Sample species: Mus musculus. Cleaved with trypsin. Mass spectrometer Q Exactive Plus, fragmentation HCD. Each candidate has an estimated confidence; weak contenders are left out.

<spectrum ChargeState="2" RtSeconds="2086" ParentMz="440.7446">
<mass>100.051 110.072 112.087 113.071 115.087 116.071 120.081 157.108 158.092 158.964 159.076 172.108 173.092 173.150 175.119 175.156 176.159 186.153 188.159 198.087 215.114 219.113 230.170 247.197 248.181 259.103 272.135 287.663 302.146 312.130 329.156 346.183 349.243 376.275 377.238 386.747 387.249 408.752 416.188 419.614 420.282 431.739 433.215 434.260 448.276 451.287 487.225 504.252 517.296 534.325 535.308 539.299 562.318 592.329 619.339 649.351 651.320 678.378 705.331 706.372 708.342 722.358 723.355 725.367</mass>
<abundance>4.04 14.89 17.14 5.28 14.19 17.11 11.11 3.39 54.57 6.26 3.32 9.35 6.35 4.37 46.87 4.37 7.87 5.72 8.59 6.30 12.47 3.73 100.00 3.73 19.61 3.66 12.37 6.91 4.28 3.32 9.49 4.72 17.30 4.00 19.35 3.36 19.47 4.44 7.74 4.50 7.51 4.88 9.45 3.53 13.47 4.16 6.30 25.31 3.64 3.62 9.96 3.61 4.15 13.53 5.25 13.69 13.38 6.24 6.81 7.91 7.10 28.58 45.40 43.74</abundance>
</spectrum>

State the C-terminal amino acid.
Arginine (R).

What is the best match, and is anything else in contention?
[TMT6plex]-FASGGGR (confidence 0.99)

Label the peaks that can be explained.
imm(R-NH3) 112.09, imm(F) 120.08, y1-H2O 157.11, y1-NH3 158.09, y1 175.12, y2-NH3 215.11, intact tag 230.17, SGGG internal 259.10, y3-NH3 272.14, y4-NH3 329.16, y4 346.18, a1 349.24, b1 377.24, y5-NH3 416.19, a2 420.28, prec-H2O²⁺ 431.74, y5 433.22, b2 448.28, y6-NH3 487.23, y6 504.25, b3-H2O 517.30, b3 535.31, b4 592.33, b5 649.35, a6 678.38, b6 706.37